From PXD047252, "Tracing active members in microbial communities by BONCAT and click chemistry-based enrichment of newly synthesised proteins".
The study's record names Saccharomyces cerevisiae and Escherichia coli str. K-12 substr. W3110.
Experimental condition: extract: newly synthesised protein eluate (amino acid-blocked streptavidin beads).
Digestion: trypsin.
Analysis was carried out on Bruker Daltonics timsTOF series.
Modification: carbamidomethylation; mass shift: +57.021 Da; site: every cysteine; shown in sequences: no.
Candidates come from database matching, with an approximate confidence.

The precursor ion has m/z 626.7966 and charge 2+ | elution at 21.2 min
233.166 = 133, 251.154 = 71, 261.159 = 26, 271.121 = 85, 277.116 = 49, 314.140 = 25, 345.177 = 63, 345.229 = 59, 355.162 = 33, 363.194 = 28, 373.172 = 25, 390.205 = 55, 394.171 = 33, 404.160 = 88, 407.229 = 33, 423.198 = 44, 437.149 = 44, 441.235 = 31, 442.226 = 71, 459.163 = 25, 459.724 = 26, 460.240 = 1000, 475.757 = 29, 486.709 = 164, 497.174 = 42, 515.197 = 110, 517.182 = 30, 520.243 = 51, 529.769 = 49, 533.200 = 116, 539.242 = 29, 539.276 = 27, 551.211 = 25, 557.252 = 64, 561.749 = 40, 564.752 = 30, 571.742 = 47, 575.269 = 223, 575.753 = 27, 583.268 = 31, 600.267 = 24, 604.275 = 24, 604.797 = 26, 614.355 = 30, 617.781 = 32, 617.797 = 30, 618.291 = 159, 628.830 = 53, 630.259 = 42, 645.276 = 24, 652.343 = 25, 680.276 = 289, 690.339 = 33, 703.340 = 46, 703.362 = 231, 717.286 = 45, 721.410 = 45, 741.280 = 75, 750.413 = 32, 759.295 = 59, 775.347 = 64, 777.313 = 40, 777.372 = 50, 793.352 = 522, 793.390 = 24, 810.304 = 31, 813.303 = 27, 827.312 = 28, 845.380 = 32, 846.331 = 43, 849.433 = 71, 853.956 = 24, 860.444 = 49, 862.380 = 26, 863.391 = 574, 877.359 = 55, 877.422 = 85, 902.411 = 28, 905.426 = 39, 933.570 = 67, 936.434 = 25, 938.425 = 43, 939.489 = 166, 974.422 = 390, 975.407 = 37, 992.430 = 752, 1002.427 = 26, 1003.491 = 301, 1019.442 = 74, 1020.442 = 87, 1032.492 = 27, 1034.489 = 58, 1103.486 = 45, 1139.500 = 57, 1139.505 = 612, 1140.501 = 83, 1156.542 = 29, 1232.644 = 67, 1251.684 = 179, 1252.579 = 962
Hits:
- LFECKDPESK: secure, 99%
Elemental formula: C54H85N13O19S | Error: -1.5 ppm | Explained intensity: 64% | From protein: Metal-binding protein ZinT (zinT, P76344) | Cleavage: one end was not made by the enzyme | Order not fixed by the main ion series: S9-K10
Peak assignments: 460.240 y4, 1252.579 precursor, 992.430 y8, 1139.505 y9, 863.391 y7, 793.352 b6, 974.422 y8-H2O, 703.362 y6, 575.269 y5, 618.291 precursor-NH3++, 233.166 a2, 533.200 internal ECKD, 404.160 internal CKD, 1020.442 b8 iso1, 1140.501 y9 iso1, 1019.442 b8, 442.226 y4-H2O, 557.252 y5-H2O, 775.347 b6-H2O, 345.177 y3-H2O, 390.205 b3, 277.116 internal FE, 423.198 y7-H2O++, 437.149 internal FEC, 561.749 y9-NH3++, 975.407 y8-NH3, 845.380 y7-H2O, 617.797 precursor-H2O++, 363.194 y3, 261.159 b2, 1002.427 b8-NH3